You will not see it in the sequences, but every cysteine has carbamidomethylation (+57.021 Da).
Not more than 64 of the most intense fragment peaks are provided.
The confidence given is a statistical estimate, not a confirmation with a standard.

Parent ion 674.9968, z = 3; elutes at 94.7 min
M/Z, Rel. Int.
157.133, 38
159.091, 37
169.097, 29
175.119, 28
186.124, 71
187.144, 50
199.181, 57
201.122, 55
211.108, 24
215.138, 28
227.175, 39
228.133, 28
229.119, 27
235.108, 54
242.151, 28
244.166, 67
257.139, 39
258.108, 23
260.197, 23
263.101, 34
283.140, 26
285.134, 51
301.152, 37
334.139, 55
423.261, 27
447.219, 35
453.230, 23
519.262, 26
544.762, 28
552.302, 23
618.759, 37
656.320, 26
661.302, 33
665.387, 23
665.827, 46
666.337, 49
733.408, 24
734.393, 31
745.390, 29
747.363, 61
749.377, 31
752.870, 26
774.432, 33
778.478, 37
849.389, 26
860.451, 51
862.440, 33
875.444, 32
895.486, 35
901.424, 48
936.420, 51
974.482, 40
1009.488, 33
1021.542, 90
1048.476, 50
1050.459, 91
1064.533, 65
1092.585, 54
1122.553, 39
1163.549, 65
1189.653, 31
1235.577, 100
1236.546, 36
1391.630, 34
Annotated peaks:
849.389	y6+
936.420	y7+
1050.459	y8+
1163.549	y9+
752.870	y12++
186.124	b2+
301.152	b3+
519.262	b5+
747.363	b7+
860.451	b8+
974.482	y16-H2O++
169.097	b2-NH3+
283.140	b3-H2O+
334.139	internal-DFA
159.091	immonium W
Putative peptide: GKDFAIDIINSTHDYWK [99%]
PTMs: none; Molecular formula: C93H135N23O28; Calculated mass: 2021.9847 Da; Mass error: -8.0 ppm; Share of listed intensity explained: 27%; Backbone bonds with an ion: 8 of 16; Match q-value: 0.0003; Precursor neutral mass: 2021.969 Da
Likely also present: GAEADQIIEYLK, charge 2, m/z 675.35; its peaks: b3+ 258.108, y2+ 260.197, y3+ 423.261, y4+ 552.302, y5+ 665.387, y9+ 1092.585

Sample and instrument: This one is from Cricetulus griseus. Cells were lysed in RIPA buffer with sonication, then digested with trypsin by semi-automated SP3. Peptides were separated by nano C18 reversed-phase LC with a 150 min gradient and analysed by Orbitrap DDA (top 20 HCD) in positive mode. Experimental condition: strain: CHO-K1 (monoclonal antibody producing); material: cells; medium: SFM-II; treatment: temperature shift to 31 °C. The protein sample was treated with trypsin for digestion. For these measurements the instrument was Orbitrap Eclipse and fragmentation was done by HCD.